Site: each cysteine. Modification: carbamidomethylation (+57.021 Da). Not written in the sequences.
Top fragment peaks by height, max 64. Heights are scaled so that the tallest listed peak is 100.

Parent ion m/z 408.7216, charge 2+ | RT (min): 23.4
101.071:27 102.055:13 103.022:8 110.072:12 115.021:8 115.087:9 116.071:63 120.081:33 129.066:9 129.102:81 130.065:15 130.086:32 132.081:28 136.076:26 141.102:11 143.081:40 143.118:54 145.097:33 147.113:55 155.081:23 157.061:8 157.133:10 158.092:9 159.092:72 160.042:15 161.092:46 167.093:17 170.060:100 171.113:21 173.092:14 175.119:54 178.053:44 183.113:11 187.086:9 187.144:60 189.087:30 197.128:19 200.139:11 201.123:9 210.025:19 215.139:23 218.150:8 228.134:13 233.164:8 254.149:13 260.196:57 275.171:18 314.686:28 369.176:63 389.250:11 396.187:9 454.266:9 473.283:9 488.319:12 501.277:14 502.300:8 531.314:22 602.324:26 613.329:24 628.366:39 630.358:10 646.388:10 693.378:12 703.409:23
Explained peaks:
147.113 y1 +K
218.150 y2 +A
275.171 y3 +G
502.300 y5 +NI
630.358 y6 +Q
129.102 y1-H2O
130.086 y1-NH3
200.139 y2-H2O
201.123 y2-NH3
613.329 y6-NH3
101.071 imm. Q
159.092 imm. W
Candidate: WQNIGAK
Estimated probability: 90%
Other contenders: none found
Calculated mass: 815.4290 Da; Precursor error: -0.4 ppm; Observed mass: 815.429 Da; Order taken from the database: N3-I4

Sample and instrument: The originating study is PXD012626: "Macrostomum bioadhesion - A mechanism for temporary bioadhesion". The sample was taken from Macrostomum lignano. The sample: strain: DV1; material: adhesive footprints. Peptides were produced with trypsin as the protease. Run on Q Exactive, fragmented with HCD.